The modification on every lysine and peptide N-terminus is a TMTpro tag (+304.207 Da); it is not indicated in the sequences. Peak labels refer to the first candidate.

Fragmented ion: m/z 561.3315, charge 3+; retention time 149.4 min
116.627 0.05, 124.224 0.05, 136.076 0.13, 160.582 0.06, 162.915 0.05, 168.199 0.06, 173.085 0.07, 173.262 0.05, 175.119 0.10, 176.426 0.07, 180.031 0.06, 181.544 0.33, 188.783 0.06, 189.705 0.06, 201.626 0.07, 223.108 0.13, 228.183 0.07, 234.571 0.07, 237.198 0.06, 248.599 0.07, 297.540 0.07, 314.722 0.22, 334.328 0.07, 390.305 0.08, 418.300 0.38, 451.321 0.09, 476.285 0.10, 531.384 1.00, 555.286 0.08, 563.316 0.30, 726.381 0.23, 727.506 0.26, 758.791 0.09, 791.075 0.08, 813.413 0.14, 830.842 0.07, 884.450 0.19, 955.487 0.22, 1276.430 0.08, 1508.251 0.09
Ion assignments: y1 +R = 175.119, y4 +TVT = 476.285, y5 +S = 563.316, y6 +Y = 726.381, y7 +S = 813.413, y8 +A = 884.450, y9 +A = 955.487, b1 +I = 418.300, b2 +L = 531.384, b4 +PV = 727.506, a1 = 390.305, Imm-Y = 136.076
Candidate sequences:
1) ILPVAASYSTVTR (0.99)
Mods: only the fixed ones | Backbone bonds with an ion: 9 of 12 | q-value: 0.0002 | From protein: Gamma-tubulin complex component 2 (Tubgcp2, Q921G8) | Taxon: Mus musculus | Observed mass: 1680.973 Da

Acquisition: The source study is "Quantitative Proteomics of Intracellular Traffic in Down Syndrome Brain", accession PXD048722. Sample source (organism): Mus musculus. Recorded for this sample: strain: Ts65Dn x B6C3F1 offspring; material: cerebral cortex synaptic fraction; extract: Triton-insoluble synaptic fraction. Digestion protease: trypsin. Instrument: Orbitrap Fusion.